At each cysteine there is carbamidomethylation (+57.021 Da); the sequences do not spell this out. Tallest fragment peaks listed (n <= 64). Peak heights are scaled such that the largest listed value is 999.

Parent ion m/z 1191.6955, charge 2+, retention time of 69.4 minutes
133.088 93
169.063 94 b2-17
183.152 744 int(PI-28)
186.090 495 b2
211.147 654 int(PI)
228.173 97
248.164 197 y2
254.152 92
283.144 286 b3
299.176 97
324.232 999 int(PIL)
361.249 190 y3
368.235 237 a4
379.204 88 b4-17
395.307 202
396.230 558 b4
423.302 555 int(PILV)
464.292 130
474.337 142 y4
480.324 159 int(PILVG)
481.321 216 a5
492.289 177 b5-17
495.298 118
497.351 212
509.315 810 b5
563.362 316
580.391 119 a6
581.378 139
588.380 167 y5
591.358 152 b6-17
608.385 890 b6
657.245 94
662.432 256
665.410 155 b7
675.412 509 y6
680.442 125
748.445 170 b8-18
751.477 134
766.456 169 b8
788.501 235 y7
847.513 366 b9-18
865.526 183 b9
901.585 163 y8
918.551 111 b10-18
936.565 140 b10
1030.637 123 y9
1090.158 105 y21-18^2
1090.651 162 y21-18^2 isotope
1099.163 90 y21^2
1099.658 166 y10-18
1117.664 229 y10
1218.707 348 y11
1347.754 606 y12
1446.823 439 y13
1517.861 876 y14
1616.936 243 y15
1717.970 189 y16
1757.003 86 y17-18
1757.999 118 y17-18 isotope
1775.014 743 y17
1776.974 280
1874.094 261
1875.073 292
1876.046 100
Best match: GQPILVGTVAVETSELLSNLLTK
Confidence: 99%
PTMs: none; Chemical formula: C106H184N26O35; Calculated monoisotopic mass: 2381.3417 Da; Bond coverage: 20 of 22; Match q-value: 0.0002; Protein: Protein translocase subunit SecA (secA, A0A2R7ZY25); Residues: 429-451; Measured neutral mass: 2381.376 Da; Stretches of unproven order: G1-Q2, T22-K23

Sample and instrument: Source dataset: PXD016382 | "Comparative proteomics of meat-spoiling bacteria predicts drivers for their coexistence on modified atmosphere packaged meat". The sample: material: bacterial cells; medium: meat simulation medium; time: exponential growth phase. The sample was digested using trypsin. Fragmentation: HCD; instrument: Q Exactive HF-X.